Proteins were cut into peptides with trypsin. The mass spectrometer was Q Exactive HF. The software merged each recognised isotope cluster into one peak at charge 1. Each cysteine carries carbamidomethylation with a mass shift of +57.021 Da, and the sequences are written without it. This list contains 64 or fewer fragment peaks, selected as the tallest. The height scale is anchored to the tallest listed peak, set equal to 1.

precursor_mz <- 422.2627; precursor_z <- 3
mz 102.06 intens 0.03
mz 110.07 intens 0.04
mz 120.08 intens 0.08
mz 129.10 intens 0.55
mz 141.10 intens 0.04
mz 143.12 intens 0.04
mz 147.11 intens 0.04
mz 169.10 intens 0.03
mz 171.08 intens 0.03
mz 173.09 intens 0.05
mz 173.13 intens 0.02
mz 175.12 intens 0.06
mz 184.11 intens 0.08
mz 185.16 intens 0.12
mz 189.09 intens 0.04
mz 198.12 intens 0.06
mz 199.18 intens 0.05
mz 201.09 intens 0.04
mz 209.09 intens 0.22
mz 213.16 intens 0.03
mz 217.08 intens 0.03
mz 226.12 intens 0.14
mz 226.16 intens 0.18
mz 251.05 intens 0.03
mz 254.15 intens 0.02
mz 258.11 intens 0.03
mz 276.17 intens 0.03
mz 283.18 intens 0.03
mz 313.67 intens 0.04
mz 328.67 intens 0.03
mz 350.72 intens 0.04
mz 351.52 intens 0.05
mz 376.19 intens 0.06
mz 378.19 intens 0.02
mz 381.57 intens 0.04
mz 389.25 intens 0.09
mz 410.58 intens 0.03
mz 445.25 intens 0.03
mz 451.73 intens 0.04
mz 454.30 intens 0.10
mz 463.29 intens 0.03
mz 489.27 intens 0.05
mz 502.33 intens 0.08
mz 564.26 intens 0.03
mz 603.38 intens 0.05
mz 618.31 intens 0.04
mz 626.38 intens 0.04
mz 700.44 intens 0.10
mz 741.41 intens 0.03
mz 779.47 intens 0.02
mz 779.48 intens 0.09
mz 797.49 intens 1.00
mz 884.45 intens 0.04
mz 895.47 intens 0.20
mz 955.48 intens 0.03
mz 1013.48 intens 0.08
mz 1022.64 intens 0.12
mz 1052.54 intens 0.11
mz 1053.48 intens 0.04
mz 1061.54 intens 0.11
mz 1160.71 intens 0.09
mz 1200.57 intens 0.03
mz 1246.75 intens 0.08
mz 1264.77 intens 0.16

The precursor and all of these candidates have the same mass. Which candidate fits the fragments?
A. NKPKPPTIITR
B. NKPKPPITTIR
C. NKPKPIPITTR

Selected: A, NKPKPPTIITR.

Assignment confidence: very strong
Peak annotations:
175.12 → y1
226.12 → b2-NH3
276.17 → y2
283.18 → b5(2+)
350.72 → y6(2+)
389.25 → y3
463.29 → y8(2+)
502.33 → y4
603.38 → y5
700.44 → y6
779.48 → y7-H2O
797.49 → y7
1022.64 → y9
1264.77 → precursor